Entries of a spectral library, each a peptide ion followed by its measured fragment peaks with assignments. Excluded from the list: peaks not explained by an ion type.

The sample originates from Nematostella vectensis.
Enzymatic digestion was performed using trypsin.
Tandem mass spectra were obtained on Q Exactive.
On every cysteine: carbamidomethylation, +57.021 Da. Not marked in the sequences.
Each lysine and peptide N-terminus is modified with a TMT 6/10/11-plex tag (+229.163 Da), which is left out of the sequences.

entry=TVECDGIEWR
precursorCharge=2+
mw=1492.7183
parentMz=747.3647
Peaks
102.055;6 <E immonium>
112.087;8 <R-NH3 immonium>
157.107;3 <y1-H2O>
158.092;22 <y1-NH3>
175.118;57 <y1>
230.169;56 <intact tag>
303.221;12 <a1>
331.216;33 <b1>
333.084;4 <CDG internal>
344.170;16 <y2-NH3>
361.196;100 <y2>
402.289;7 <a2>
430.284;17 <b2>
490.239;3 <y3>
531.331;5 <a3>
559.326;22 <b3>
660.343;99 <y5>
691.360;3 <a4>
719.355;8 <b4>
775.372;4 <y6>
834.382;50 <b5>
891.402;44 <b6>
935.399;17 <y7>
976.491;18 <a7>
1004.486;22 <b7>
1064.441;14 <y8>
1105.532;7 <a8>
1133.528;41 <b8>
1163.508;18 <y9>
$$$$
Conf.: almost certain, 99%

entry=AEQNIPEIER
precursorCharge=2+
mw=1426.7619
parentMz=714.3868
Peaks
102.055;4 <E immonium>
112.087;8 <R-NH3 immonium>
157.108;4 <y1-H2O>
158.092;11 <y1-NH3>
175.118;100 <y1>
199.107;6 <PE-CO internal>
227.102;28 <PE internal>
230.169;72 <intact tag>
243.133;7 <EI internal>
273.211;17 <a1>
287.134;9 <y2-NH3>
301.206;27 <b1>
304.160;6 <y2>
340.185;16 <IPE internal>
400.217;8 <y3-NH3>
402.254;11 <a2>
417.244;35 <y3>
430.248;30 <b2>
469.228;10 <PEIE internal>
530.311;6 <a3>
558.306;21 <b3>
626.312;20 <y5-NH3>
643.338;34 <y5>
672.349;85 <b4>
705.379;5 <p-H2O^2>
705.873;23 <p-NH3^2>
756.421;10 <y6>
757.437;29 <a5>
785.432;64 <b5>
853.436;5 <y7-NH3>
870.465;9 <y7>
981.495;4 <y8-NH3>
983.529;4 <a7>
998.523;23 <y8>
1011.527;30 <b7>
1124.609;6 <b8>
1127.563;21 <y9>
1253.642;15 <b9>
$$$$
Conf.: almost certain, 99%

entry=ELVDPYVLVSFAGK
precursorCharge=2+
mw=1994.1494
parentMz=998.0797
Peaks
120.080;3 <F immonium>
136.075;4 <Y immonium>
213.159;2 <LV internal>
230.169;53 <intact tag>
233.127;3 <PY-CO internal>
261.122;6 <PY internal>
331.216;12 <a1>
359.211;38 <b1>
360.191;8 <PYV internal>
376.149;4 <DPY internal>
376.274;15 <y1>
433.295;19 <y2>
444.301;8 <a2>
472.294;34 <b2>
475.218;3 <VDPY internal>
504.331;16 <y3>
543.367;7 <a3>
571.362;21 <b3>
651.399;11 <y4>
668.380;2 <b4-H2O>
686.389;100 <b4>
738.431;28 <y5>
783.443;3 <b5>
837.499;13 <y6>
918.510;4 <a6>
946.502;8 <b6>
950.582;13 <y7>
989.566;5 <p-NH3^2>
1045.570;10 <b7>
1049.654;4 <y8>
1158.655;6 <b8>
1257.726;4 <b9>
1309.766;24 <y10>
1424.788;5 <y11>
$$$$
Conf.: almost certain, 99%